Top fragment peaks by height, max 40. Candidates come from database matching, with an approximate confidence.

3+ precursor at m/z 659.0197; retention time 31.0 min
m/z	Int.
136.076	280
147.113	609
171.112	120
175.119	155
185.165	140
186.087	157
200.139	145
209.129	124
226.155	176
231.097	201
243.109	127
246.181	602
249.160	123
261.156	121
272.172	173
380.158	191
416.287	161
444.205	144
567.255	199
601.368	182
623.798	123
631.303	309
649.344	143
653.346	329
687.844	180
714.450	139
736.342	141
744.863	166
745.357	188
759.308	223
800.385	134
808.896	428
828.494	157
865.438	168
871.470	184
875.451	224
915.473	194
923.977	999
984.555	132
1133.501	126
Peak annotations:
y1 +K	147.113
y2 +V	246.181
y4 +GI	416.287
y6 +NA	601.368
y7 +I	714.450
y8 +N	828.494
y16++	875.451
y17++ +P	923.977
b2 +KP	226.155
b8++	444.205
b11++ +LFN	631.303
b12++ +I	687.844
b13++ +N	744.863
b15++ +AG	808.896
b16++ +I	865.438
b2-NH3	209.129
b15-NH3++	800.385
prec-NH3+++	653.346
internal GI	171.112
internal NA	186.087
internal NAG	243.109
Hits:
#1 KPGMDRSDLFNINAGIVK [secure]
Modified residues: none | Elemental formula: C86H143N25O26S | Calculated monoisotopic mass: 1974.0357 Da | Precursor mass error: +0.8 ppm | Share of listed intensity explained: 64% | Bonds covered: 11 of 17 | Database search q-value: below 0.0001 | Protein: Malate dehydrogenase (mdh, B6EL39)

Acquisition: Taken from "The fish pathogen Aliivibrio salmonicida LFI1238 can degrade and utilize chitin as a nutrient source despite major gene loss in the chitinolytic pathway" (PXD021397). Taxon: Aliivibrio salmonicida LFI1238. enzyme=trypsin. Precursors were fragmented using HCD; instrument: Q Exactive.